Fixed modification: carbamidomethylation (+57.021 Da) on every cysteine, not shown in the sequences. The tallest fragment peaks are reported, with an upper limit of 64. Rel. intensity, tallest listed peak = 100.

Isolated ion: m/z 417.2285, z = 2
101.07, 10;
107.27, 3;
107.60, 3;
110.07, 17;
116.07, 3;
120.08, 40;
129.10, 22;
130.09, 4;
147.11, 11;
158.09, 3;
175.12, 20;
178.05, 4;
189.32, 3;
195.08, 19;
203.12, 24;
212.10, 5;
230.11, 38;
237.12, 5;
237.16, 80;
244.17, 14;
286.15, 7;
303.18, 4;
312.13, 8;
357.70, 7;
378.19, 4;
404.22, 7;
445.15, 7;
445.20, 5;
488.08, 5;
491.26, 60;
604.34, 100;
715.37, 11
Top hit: TQLSTQR
Chance of being right: 0.99
Lower-ranked matches: -
PTMs: none
Formula: C33H60N12O13
Monoisotopic mass: 832.4403 Da
Precursor mass error: +2.6 ppm
Matched intensity: 49%
Bonds covered: 5 of 6
Source protein: Basic membrane protein (tpn39b, A0A0B7GTT8)
Order not fixed by the main ion series: T1-Q2
Fragment annotation:
* 101.07 = Q immonium
* 158.09 = y1-17
* 175.12 = y1
* 212.10 = b2-18
* 230.11 = b2
* 286.15 = y2-17
* 303.18 = y2
* 357.70 = y6-18^2+
* 404.22 = y3
* 491.26 = y4
* 604.34 = y5
* 715.37 = y6-17

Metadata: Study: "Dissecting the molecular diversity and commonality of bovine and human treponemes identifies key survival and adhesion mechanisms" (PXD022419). The enzyme used for digestion was trypsin. Spectra from Q Exactive.